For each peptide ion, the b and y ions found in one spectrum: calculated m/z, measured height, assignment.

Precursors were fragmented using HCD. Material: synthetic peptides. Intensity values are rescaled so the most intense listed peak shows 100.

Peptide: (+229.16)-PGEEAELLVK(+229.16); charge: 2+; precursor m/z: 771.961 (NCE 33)
(376.276 100) y1
(384.244 11) b2
(475.344 41) y2
(513.287 38) b3
(588.428 37) y3
(642.330 37) b4
(701.512 29) y4
(713.367 21) b5
(830.555 20) y5
(842.409 59) b6
(901.592 31) y6
(955.493 61) b7
(1030.635 23) y7
(1068.578 74) b8
(1159.677 8) y8
(1167.646 58) b9
(1216.699 10) y9

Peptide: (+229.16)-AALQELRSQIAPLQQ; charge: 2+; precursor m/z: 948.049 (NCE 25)
(147.076 6) y1
(275.135 23) y2
(301.207 9) b1
(372.244 10) b2
(388.219 4) y3
(485.272 60) y4
(556.309 30) y5
(613.387 6) b4
(670.398 9) b10^2+
(705.917 29) b11^2+
(742.430 13) b5
(754.443 7) b12^2+
(810.985 20) b13^2+
(875.015 100) b14^2+
(1153.669 10) y10
(1226.705 6) b9
(1339.790 20) b10
(1410.827 56) b11
(1594.891 5) y14

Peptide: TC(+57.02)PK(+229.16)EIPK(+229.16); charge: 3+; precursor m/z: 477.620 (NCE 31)
(237.168 5) y2^2+
(262.086 21) b2
(358.702 3) b4^2+
(376.276 10) y1
(423.223 7) b5^2+
(473.328 100) y2
(479.765 3) b6^2+
(536.860 2) y5^2+
(585.387 61) y6^2+
(715.455 3) y4
(845.439 2) b5

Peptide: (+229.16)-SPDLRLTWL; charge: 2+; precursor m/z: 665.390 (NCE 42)
(132.102 1) y1
(317.202 45) b1
(318.181 8) y2
(399.737 17) b5^2+
(414.255 1) b2
(419.229 2) y3
(506.803 5) b7^2+
(529.282 100) b3
(599.843 2) b8^2+
(642.366 12) b4
(688.414 28) y5
(801.498 72) y6
(916.525 2) y7
(1013.578 11) y8

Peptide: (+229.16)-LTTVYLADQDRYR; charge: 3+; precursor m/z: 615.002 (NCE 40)
(175.119 61) y1
(247.645 94) y3^2+
(305.159 6) y4^2+
(338.182 43) y2
(343.254 39) b1
(369.188 82) y5^2+
(426.702 6) y6^2+
(444.302 35) b2
(462.220 5) y7^2+
(494.283 26) y3
(518.762 5) y8^2+
(545.350 100) b3
(600.294 6) y9^2+
(644.418 91) b4
(649.828 2) y10^2+
(700.352 3) y11^2+
(737.369 7) y5
(750.876 6) y12^2+
(753.412 2) b11^2+
(807.481 36) b5
(834.943 2) b12^2+
(852.396 2) y6
(920.565 5) b6
(923.433 2) y7
(991.603 1) b7
(1036.517 2) y8
(1106.630 3) b8

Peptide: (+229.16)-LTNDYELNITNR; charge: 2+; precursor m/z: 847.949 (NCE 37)
(175.119 49) y1
(289.162 12) y2
(343.254 66) b1
(390.210 15) y3
(444.302 21) b2
(503.294 11) y4
(558.345 13) b3
(617.337 11) y5
(673.372 100) b4
(730.421 39) y6
(836.435 30) b5
(859.463 10) y7
(965.478 81) b6
(1022.527 88) y8
(1078.562 28) b7
(1137.553 13) y9
(1192.605 41) b8
(1251.596 18) y10
(1305.689 7) b9
(1352.644 42) y11
(1406.736 2) b10

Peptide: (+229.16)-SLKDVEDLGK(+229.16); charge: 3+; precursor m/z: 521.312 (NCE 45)
(279.694 4) b3^2+
(317.202 1) b1
(337.208 3) b4^2+
(376.276 39) y1
(433.297 100) y2
(546.381 33) y3
(558.381 21) b3
(623.366 1) y9^2+
(661.408 23) y4
(673.408 58) b4
(790.451 16) y5
(889.519 2) y6
(901.519 3) b6
(1016.546 3) b7

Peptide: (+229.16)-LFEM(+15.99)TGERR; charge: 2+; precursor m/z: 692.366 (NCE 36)
(175.119 100) y1
(331.220 14) y2
(343.254 21) b1
(490.323 9) b2
(517.284 6) y4
(605.310 4) b8^2+
(618.332 4) y5
(619.365 19) b3
(765.367 1) y6
(766.401 2) b4
(1041.478 2) y8
(1053.512 4) b7
(1209.614 10) b8

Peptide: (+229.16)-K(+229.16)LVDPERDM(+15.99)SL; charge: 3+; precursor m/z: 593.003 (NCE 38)
(132.102 1) y1
(219.134 2) y2
(294.218 6) b1^2+
(350.760 8) b2^2+
(400.294 8) b3^2+
(457.807 100) b4^2+
(506.334 2) b5^2+
(570.855 6) b6^2+
(779.937 5) b9^2+
(863.393 10) y7

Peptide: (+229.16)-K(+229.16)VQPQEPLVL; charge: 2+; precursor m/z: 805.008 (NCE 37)
(132.102 1) y1
(231.170 12) y2
(344.254 2) y3
(441.307 6) y4
(520.337 71) b5^2+
(570.350 2) y5
(584.858 100) b6^2+
(587.428 35) b1
(633.385 63) b7^2+
(686.497 24) b2
(689.927 20) b8^2+
(739.461 1) b9^2+
(814.555 52) b3
(911.608 1) b4
(1039.666 11) b5
(1168.709 15) b6